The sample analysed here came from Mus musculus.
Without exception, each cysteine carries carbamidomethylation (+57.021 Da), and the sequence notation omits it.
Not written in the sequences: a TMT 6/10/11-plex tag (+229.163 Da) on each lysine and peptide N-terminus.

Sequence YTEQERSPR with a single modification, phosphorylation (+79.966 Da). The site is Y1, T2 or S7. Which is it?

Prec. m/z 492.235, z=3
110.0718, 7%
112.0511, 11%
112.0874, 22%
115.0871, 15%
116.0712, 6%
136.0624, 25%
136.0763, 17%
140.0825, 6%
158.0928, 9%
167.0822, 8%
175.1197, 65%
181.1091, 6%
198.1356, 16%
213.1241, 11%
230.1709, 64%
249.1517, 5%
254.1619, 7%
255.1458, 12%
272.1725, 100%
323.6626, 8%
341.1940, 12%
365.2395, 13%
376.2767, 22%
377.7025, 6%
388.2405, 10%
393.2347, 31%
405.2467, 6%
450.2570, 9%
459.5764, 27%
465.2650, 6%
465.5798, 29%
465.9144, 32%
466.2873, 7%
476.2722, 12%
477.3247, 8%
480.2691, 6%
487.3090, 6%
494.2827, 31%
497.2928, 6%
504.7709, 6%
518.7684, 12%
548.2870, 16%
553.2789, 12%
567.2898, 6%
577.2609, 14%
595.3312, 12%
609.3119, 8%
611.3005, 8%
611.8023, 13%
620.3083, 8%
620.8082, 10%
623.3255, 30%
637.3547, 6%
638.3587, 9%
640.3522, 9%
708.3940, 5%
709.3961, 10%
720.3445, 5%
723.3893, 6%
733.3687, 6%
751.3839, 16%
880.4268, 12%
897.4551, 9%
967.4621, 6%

Site: S7. Peptide: YTEQERS[Phospho]PR. The observation of b2 at 494.2827, b3 at 623.3255 and b4 at 751.3839 is consistent with S7 and inconsistent with T2. A fit to b1 at 393.2347, b2 at 494.2827 and b3 at 623.3255 is obtained with S7 and not with Y1.

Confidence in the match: firm, 99%
Annotation: 112.0874 (immonium R-NH3); 136.0763 (immonium Y); 158.0928 (y1-NH3); 175.1197 (y1); 230.1709 (whole tag); 249.1517 (y4-H3PO4²⁺); 254.1619 (y2-H2O); 255.1458 (y2-NH3); 272.1725 (y2); 341.1940 (y3-H3PO4); 365.2395 (a1); 377.7025 (y6-H3PO4²⁺); 393.2347 (b1); 459.5764 (precursor-H3PO4³⁺); 466.2873 (a2); 476.2722 (b2-H2O); 494.2827 (b2); 497.2928 (y4-H3PO4); 518.7684 (b6²⁺); 553.2789 (b7-H3PO4²⁺); 577.2609 (y4-H2O); 595.3312 (a3); 623.3255 (b3); 723.3893 (a4); 733.3687 (b4-H2O); 751.3839 (b4); 880.4268 (b5)